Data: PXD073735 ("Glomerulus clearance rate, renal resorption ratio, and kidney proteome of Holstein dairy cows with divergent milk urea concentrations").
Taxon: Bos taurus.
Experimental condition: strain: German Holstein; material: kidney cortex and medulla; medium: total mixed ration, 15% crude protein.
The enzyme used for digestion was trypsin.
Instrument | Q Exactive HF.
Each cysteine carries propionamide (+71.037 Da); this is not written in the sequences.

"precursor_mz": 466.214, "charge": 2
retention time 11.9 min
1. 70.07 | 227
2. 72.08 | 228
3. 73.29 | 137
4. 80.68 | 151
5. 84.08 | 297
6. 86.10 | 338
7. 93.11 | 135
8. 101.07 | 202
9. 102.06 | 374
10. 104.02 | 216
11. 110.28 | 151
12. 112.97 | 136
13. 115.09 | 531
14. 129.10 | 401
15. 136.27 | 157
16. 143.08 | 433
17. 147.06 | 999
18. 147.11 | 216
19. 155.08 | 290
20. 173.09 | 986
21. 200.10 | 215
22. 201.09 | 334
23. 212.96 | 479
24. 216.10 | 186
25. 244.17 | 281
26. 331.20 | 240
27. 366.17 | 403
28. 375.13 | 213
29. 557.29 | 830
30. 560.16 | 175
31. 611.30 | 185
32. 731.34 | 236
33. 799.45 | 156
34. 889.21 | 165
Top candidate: AECPESPK
Match confidence: 99%
Competing matches: n/a
Calculated monoisotopic mass: 930.4117 Da
From protein: Receptor for retinol uptake STRA6 (STRA6, Q0V8E7)
Precursor neutral mass: 930.413 Da
Residues the ladder does not order: A1-E2, P4-E5
Marked peaks:
immonium P	70.07
immonium K-NH3	84.08
immonium E	102.06
y1-H2O	129.10
y1	147.11
a2	173.09
b2	201.09
y2	244.17
y3	331.20
y6++	366.17
b3	375.13
y5	557.29
y6	731.34